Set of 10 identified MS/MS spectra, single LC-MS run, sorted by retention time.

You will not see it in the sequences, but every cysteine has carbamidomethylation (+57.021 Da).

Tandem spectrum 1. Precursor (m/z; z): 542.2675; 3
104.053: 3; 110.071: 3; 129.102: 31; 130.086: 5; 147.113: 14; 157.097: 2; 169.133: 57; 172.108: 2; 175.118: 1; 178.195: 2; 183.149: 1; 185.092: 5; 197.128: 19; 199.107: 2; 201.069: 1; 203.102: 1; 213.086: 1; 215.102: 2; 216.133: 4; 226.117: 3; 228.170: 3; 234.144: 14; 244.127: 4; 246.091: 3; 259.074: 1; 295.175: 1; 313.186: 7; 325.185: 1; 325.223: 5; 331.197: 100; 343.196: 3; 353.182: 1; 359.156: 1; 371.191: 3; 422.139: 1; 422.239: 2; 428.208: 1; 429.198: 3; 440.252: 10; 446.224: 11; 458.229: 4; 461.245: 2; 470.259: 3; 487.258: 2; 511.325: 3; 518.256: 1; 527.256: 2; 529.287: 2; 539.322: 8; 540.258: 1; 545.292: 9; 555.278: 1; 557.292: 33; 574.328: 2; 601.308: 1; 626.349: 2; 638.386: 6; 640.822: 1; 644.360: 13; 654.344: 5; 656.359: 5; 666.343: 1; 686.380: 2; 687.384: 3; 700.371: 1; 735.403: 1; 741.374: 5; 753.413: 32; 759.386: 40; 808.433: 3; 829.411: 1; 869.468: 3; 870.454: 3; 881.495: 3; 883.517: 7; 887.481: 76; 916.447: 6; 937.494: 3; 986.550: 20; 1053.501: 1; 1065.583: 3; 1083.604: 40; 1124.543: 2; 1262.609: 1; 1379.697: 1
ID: MNVGVAHSEVNPNTR
Estimated confidence: highly likely, 90%
Modifications: none
Formula: C66H109N23O23S
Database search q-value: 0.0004
Matched peaks:
916.447  y8
104.053  imm(M)
110.071  imm(H)
246.091  b2
487.258  y4
527.256  y9^2+
1124.543  y10
601.308  y5
640.822  y12^2+
1053.501  y9
1379.697  y13
700.371  y6
1262.609  y12-H2O
518.256  y9-H2O^2+
829.411  y7
175.118  y1

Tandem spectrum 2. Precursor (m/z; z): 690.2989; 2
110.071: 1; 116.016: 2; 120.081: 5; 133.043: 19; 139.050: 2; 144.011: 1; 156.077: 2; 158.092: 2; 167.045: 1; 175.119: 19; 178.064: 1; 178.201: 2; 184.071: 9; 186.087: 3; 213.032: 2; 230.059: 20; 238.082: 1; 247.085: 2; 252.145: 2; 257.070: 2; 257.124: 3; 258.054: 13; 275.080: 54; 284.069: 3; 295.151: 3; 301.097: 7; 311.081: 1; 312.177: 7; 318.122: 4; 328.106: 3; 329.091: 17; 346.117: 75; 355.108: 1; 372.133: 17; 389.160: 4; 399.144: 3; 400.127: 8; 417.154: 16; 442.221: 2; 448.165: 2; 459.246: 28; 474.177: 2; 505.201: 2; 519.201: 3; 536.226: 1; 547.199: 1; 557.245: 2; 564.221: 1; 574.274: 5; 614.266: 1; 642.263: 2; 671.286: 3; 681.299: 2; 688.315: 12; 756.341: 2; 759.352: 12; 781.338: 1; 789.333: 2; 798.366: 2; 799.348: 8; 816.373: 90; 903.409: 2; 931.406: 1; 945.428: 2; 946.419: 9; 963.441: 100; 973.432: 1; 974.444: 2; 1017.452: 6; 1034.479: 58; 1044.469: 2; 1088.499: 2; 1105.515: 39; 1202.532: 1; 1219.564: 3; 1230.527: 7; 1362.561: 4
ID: CNAAFGANDFHR
Estimated confidence: almost certain, 99%
Modifications: only the fixed ones
Formula: C58H82N20O18S
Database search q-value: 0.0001
Matched peaks:
963.441  y8
816.373  y7
346.117  b3
1034.479  y9
275.080  b2
1105.515  y10
459.246  y3
133.043  a1
175.119  y1
329.091  b3-NH3
417.154  b4
258.054  b2-NH3
759.352  y6
688.315  y5
946.419  y8-NH3
400.127  b4-NH3
799.348  y7-NH3
312.177  y2
1017.452  y9-NH3
574.274  y4
120.081  imm(F)
318.122  a3
389.160  a4
295.151  y2-NH3
328.106  b3-H2O
186.087  int. NA
1219.564  y11
257.124  int. NAA
671.286  y5-NH3
399.144  b4-H2O
557.245  y4-NH3
1088.499  y10-NH3
257.070  b2-H2O
945.428  y8-H2O
798.366  y7-H2O
247.085  a2
158.092  y1-NH3
681.299  p-H2O^2+
442.221  y3-NH3
1202.532  y11-NH3
110.071  imm(H)
536.226  a5
547.199  b5-NH3
564.221  b5

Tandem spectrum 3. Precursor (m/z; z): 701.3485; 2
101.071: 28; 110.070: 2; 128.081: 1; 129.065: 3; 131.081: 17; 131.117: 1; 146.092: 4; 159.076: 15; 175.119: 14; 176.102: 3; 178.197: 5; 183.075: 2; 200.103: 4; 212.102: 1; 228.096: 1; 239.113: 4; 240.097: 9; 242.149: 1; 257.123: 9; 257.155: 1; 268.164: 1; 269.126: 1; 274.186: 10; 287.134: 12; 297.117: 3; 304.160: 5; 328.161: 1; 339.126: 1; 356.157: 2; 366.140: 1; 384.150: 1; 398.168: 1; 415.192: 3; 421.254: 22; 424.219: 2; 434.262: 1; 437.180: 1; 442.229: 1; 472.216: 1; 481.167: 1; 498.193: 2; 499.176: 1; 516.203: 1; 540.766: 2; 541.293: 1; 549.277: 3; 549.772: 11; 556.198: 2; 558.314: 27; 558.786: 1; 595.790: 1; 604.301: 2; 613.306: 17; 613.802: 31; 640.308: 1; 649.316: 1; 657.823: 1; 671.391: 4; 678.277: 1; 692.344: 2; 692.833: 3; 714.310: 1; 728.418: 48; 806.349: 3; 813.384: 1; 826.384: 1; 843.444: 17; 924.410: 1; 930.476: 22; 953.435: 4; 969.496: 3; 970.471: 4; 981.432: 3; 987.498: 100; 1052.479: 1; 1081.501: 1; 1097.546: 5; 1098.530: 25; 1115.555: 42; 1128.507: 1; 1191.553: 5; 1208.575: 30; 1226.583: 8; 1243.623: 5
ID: SAQQGSDGLHFVR
Estimated confidence: almost certain, 99%
Modifications: none
Formula: C59H92N20O20
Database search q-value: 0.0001
Matched peaks:
987.498  y9
728.418  y6
1115.555  y10
613.802  y11-NH3^2+
101.071  imm(Q)
558.314  y4
1098.530  y10-NH3
930.476  y8
421.254  y3
131.081  a2
613.306  y11-H2O^2+
843.444  y7
159.076  b2
175.119  y1
287.134  b3
549.772  y10-NH3^2+
274.186  y2
257.123  int. QQ
1226.583  y11-NH3
1243.623  y11
1097.546  y10-H2O
200.103  int. AQ
953.435  a10
970.471  y9-NH3
671.391  y5
549.277  y10-H2O^2+
981.432  b10
969.496  y9-H2O
692.833  p-NH3^2+
415.192  b4
110.070  imm(H)
692.344  p-H2O^2+
269.126  b3-H2O
649.316  y12-NH3^2+
328.161  int. AQQ
1128.507  b11
472.216  b5
398.168  b4-NH3
657.823  y12^2+

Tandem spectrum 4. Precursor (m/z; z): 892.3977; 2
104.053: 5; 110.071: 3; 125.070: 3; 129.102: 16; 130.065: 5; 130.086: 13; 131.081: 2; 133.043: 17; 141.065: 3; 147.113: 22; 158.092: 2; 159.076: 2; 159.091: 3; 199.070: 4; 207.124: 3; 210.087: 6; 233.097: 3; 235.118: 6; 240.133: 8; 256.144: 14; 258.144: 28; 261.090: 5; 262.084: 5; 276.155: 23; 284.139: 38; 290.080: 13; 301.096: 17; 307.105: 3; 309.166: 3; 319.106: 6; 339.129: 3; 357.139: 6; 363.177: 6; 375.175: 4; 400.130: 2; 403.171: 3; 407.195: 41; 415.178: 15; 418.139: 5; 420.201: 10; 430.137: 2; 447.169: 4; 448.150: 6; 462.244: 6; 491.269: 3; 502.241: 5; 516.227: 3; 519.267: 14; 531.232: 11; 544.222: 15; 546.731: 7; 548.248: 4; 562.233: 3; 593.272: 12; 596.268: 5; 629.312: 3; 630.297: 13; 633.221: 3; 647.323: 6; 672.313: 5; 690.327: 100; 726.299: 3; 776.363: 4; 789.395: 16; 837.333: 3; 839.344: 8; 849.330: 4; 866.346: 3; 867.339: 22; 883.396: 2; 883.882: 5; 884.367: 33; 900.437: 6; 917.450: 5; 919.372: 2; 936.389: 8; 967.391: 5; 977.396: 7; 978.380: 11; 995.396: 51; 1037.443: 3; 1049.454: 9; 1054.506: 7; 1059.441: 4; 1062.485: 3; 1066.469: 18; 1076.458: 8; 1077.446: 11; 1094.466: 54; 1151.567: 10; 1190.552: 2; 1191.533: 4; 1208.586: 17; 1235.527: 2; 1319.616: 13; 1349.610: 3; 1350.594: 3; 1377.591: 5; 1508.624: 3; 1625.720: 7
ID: GTCEQGPHQVPWMEK
Estimated confidence: almost certain, 99%
Modifications: only the fixed ones
Formula: C76H114N22O24S2
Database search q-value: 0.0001
Matched peaks:
690.327  y5
1094.466  b10
995.396  b9
407.195  y3
284.139  int. PW
258.144  y2-H2O
276.155  y2
147.113  y1
867.339  b8
1066.469  a10
301.096  b3-H2O
133.043  imm(C(cam))
1208.586  y10
789.395  y6
129.102  y1-H2O
544.222  int. PWME
415.178  int. PWM
256.144  int. PW-CO
1319.616  y11-NH3
130.086  y1-NH3
290.080  int. CE
593.272  y4
1077.446  b10-NH3
978.380  b9-NH3
1151.567  y9
420.201  int. QGPH
839.344  a8
1076.458  b10-H2O
1625.720  y13
1054.506  y8
977.396  b9-H2O
448.150  b4
235.118  int. PH
462.244  int. PHQV
900.437  y7-NH3
363.177  int. PHQ
319.106  b3
1377.591  b12
596.268  b11^2+
104.053  imm(M)
917.450  y7
672.313  y5-H2O
262.084  int. TC
418.139  int. CEQ
883.882  p-NH3^2+
261.090  int. ME
1191.533  b11
849.330  b8-H2O
447.169  int. WME
1349.610  a12
1508.624  b13
207.124  int. PH-CO
141.065  b2-H2O
633.221  b6
233.097  int. ME-CO
159.091  imm(W)
110.071  imm(H)
131.081  a2
883.396  p-H2O^2+
400.130  int. CEQ-H2O
430.137  b4-H2O
159.076  b2

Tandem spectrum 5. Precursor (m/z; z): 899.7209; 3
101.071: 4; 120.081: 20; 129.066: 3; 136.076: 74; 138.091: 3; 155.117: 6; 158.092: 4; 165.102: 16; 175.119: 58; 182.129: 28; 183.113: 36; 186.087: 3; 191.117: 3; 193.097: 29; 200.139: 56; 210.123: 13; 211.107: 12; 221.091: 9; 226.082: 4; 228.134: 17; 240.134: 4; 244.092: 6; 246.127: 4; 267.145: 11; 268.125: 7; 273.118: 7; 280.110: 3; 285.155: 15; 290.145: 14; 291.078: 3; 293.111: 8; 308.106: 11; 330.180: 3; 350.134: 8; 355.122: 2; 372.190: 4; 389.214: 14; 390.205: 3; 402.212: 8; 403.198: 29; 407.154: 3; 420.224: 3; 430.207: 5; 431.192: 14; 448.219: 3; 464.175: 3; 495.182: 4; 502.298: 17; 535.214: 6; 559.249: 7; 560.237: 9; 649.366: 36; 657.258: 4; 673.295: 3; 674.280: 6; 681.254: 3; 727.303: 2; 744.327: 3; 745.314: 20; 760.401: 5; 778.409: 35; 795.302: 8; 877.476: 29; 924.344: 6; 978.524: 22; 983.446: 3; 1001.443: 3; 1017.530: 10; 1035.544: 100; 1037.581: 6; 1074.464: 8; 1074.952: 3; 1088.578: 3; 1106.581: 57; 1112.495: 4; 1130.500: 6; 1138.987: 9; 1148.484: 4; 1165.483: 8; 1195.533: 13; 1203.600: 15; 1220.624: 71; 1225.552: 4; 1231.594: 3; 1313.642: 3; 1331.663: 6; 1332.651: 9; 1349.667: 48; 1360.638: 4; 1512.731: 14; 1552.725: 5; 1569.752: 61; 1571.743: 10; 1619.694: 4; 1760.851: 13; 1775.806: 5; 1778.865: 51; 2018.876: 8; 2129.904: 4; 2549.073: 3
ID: FCLEENERPLEDQLENWCCR
Estimated confidence: highly likely, 90%
Modifications: only the fixed ones
Formula: C112H169N33O39S3
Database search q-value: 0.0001
Matched peaks:
175.119  y1
120.081  imm(F)
1195.533  y18^2+
308.106  b2
1138.987  y17^2+
795.302  y5
1165.483  y8
2018.876  y15
1074.464  y16^2+
924.344  y6
1775.806  y13
158.092  y1-NH3
101.071  imm(Q)
1619.694  y12
495.182  y3
2129.904  y16-H2O
681.254  y4
280.110  a2

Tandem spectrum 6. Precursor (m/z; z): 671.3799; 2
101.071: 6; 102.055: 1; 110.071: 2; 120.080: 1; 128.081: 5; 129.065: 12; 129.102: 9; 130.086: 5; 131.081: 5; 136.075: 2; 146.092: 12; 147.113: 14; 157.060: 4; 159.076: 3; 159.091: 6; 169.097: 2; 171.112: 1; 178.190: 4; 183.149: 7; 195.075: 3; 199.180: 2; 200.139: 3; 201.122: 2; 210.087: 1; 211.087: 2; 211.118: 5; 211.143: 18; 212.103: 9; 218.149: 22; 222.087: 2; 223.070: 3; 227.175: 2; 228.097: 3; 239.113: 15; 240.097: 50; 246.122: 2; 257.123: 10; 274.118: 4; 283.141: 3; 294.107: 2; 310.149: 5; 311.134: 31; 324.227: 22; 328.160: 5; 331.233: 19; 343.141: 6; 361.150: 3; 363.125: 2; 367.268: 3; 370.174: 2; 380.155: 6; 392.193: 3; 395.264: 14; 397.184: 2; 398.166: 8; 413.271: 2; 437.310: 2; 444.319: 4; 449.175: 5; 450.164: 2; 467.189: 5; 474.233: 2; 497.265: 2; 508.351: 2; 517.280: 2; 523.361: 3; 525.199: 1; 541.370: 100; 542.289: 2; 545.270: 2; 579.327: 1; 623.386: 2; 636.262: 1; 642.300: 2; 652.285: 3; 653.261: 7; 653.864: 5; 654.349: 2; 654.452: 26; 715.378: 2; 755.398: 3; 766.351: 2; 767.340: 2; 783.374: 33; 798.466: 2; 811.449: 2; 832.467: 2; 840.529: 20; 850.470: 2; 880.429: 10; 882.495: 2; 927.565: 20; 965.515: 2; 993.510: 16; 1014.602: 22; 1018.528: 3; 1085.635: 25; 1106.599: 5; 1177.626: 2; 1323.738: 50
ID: QQASSWLPLLAK
Estimated confidence: almost certain, 99%
Modifications: none
Formula: C62H100N16O17
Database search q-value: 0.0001
Matched peaks:
541.370  y5
240.097  b2-NH3
783.374  b7-H2O
311.134  b3-NH3
654.452  y6
1085.635  y10
218.149  y2
324.227  int. LPL
1014.602  y9
840.529  y7
927.565  y8
331.233  y3
211.143  int. LP
993.510  b9-H2O
239.113  b2-H2O
395.264  int. PLLA
147.113  y1
880.429  b8-H2O
257.123  b2
129.102  y1-H2O
398.166  b4-NH3
183.149  int. LP-CO
159.091  imm(W)
343.141  int. SSW-H2O
101.071  a1
1106.599  b10-H2O
328.160  b3
310.149  b3-H2O
131.081  int. AS-CO
130.086  y1-NH3
274.118  int. SW
444.319  y4
361.150  int. SSW
159.076  int. AS
200.139  y2-H2O
437.310  int. LPLL
201.122  y2-NH3
246.122  int. SW-CO
1177.626  b11-H2O
199.180  int. LL-CO
397.184  b4-H2O
474.233  int. SSWL
227.175  int. LL

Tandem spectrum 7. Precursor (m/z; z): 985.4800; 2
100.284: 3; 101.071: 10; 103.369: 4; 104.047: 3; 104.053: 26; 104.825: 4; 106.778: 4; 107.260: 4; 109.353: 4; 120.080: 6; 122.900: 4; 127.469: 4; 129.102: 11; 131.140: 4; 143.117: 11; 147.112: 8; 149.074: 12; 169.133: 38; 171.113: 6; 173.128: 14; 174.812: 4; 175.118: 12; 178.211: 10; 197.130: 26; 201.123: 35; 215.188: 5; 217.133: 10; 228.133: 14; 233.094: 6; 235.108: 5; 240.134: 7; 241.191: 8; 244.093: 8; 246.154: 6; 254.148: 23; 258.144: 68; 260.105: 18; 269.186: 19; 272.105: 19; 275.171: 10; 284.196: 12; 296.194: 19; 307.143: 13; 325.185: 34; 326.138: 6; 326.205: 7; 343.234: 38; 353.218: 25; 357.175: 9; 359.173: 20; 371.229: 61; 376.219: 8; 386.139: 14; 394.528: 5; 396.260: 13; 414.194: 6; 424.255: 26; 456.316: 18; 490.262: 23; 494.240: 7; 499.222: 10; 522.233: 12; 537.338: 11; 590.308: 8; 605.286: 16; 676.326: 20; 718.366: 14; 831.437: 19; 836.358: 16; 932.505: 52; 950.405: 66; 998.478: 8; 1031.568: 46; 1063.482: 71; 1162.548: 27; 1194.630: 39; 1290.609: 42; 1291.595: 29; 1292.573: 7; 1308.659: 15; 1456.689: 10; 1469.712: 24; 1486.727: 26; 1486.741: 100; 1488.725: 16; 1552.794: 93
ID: GTMQPFNYVTLQCLAAR
Estimated confidence: almost certain, 99%
Modifications: only the fixed ones
Formula: C86H136N24O25S2
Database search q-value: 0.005
Matched peaks:
1552.794  y13
932.505  y8
1031.568  y9
1194.630  y10
104.053  imm(M)
359.173  int. PFN
272.105  b3-H2O
1308.659  y11
718.366  y6
175.118  y1
522.233  int. PFNY
101.071  imm(Q)
590.308  y5
120.080  imm(F)
246.154  y2

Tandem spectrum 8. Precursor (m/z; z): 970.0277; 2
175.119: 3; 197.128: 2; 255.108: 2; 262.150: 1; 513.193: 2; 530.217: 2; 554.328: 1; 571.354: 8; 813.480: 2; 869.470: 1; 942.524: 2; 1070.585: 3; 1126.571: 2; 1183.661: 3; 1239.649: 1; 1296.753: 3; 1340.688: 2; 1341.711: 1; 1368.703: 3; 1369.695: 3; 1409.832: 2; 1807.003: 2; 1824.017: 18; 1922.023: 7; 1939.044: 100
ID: DREEILLQELEPVISR
Estimated confidence: almost certain, 99%
Modifications: none
Formula: C84H143N23O29
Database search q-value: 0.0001
Matched peaks:
1939.044  p
1824.017  y15
571.354  y5
1296.753  y11
1183.661  y10
1369.695  b11 isotope
1368.703  b11
1070.585  y9
175.119  y1
513.193  b4-NH3
1126.571  b9
813.480  y7
530.217  b4
1807.003  y15-NH3
1409.832  y12
942.524  y8
255.108  b2-NH3
1239.649  b10
554.328  y5-NH3
869.470  b7
262.150  y2

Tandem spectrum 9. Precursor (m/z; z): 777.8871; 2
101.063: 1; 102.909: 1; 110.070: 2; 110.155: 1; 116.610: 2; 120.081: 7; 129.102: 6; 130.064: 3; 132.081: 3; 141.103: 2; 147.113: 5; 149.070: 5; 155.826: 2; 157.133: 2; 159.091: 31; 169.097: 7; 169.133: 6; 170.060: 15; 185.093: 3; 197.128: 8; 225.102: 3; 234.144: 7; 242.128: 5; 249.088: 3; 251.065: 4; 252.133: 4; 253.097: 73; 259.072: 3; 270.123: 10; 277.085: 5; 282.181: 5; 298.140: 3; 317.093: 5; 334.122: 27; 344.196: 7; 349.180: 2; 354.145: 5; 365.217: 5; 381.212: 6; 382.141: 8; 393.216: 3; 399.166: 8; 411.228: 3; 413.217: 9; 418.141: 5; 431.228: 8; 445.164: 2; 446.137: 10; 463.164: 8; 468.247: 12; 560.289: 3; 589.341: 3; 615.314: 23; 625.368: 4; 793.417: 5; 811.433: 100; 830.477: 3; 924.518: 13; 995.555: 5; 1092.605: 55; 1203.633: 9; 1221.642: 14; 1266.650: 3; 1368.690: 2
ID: WM[Oxidation]EPAIPVFSFSK
Estimated confidence: almost certain, 99%
Modifications: oxidation on M2
Formula: C75H107N15O19S
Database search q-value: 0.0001
Matched peaks:
811.433  y7
1092.605  y10
159.091  imm(W)
334.122  b2
615.314  y5
1221.642  y11
924.518  y8
468.247  y4
270.123  b2-CH4SO
1203.633  y11-H2O
399.166  b3-CH4SO
463.164  b3
197.128  int. PV
431.228  int. PVFS
169.097  int. PA
344.196  int. PVF
234.144  y2
120.081  imm(F)
381.212  y3
129.102  y1-H2O
169.133  int. PV-CO
282.181  int. PAI
277.085  int. M[Oxidation]E
995.555  y9
147.113  y1
793.417  y7-H2O
625.368  int. PAIPVF
259.072  int. M[Oxidation]E-H2O
249.088  int. M[Oxidation]E-CO
298.140  int. EPA
1368.690  y12
349.180  y6-NH3^2+
141.103  int. PA-CO

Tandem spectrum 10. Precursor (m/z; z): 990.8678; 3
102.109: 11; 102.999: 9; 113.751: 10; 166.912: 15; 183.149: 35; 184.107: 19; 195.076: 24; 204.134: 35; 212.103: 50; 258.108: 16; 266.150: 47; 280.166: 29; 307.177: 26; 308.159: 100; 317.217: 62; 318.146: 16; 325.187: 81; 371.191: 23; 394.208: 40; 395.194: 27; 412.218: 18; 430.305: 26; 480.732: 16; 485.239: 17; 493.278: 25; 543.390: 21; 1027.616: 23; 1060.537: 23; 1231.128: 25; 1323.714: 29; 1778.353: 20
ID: NPISVTDVGRPFTSGQTSVNIQELLLGK
Estimated confidence: highly likely, 90%
Modifications: none
Formula: C130H216N36O43
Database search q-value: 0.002
Matched peaks:
308.159  b3-NH3
325.187  b3
317.217  y3
212.103  b2
394.208  b4-H2O
204.134  y2
1323.714  y25^2+
395.194  b4-NH3
430.305  y4
307.177  b3-H2O
493.278  b5-H2O
195.076  b2-NH3
371.191  int. IQE
1027.616  y9
543.390  y5
184.107  a2
412.218  b4
485.239  int. NIQE
258.108  int. QE

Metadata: For digestion, trypsin was used. Data acquired on Orbitrap Fusion Lumos.